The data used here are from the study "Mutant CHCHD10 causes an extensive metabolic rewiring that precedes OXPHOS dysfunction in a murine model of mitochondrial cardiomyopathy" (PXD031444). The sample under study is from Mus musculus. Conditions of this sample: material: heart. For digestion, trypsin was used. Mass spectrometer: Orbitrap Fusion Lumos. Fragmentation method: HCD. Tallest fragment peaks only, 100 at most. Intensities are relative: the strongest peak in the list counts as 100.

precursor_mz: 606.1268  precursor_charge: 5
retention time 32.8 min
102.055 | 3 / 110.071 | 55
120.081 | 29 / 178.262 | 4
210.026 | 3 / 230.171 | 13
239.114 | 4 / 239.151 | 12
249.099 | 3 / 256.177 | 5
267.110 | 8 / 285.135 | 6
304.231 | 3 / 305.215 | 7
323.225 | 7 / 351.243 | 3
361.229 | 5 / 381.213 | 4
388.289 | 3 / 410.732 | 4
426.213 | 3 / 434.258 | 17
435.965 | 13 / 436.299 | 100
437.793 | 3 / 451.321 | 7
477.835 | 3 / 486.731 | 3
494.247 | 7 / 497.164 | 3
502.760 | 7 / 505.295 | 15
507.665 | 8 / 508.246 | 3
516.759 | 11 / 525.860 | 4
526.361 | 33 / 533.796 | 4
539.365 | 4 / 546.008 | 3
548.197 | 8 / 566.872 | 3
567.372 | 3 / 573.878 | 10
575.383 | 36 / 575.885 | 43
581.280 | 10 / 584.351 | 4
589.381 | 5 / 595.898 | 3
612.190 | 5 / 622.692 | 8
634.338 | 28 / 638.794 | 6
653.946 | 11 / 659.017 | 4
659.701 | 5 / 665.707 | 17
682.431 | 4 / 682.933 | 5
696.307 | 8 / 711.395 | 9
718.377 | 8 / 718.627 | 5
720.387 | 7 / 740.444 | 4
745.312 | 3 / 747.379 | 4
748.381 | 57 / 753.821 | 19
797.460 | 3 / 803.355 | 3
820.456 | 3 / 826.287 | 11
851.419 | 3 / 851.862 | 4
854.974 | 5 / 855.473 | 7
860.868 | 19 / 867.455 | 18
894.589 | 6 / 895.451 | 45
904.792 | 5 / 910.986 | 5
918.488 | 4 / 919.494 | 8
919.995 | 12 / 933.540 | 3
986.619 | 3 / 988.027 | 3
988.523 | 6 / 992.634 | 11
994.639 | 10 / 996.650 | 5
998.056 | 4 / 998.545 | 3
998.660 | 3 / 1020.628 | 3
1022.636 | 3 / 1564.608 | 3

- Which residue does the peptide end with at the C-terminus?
  It is lysine (K).

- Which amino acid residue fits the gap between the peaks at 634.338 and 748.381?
  Peak-to-peak difference 114.043; matches asparagine (N), residue mass 114.043.

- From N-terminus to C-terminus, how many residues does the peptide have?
  The peptide is 18 residues long.

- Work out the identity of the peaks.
  436.299  y6^3+
748.381  b4
110.071  immonium H
895.451  b5
526.361  y4^2+
120.081  immonium F
634.338  b3
753.821  b10^2+
860.868  b12^2+
867.455  a5
434.258  b1
665.707  y12^3+
505.295  b2
516.759  b6^2+
653.946  y6^2+
581.280  b7^2+
711.395  y13^3+
507.665  y8^3+
696.307  b9^2+
267.110  HE internal
622.692  y11^3+
305.215  cleaved tag
451.321  y1
720.387  a4
638.794  b8^2+
285.135  FH internal
256.177  VR internal
998.056  y12^2+
851.862  b12-H2O^2+
239.114  HE-CO internal
584.351  y10^3+
933.540  y11^2+
351.243  y4^3+
546.008  y9^3+
745.312  b10-NH3^2+
595.898  y5-NH3^2+
803.355  b11^2+
102.055  immonium E
477.835  y3^2+
249.099  HE-H2O internal
497.164  HEDD internal
508.246  b6-NH3^2+

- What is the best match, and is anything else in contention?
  {"(+304.21)-EAENFHEDDDVDVRPAK(+304.21)K(+304.21)": "99%"}

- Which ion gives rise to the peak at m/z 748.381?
  The peak at m/z 748.381 is assigned to b4, which represents the first 4 residues (EAEN), charge 1+.

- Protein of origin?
  Nexilin (Nexn, Q7TPW1), residues 416 to 433.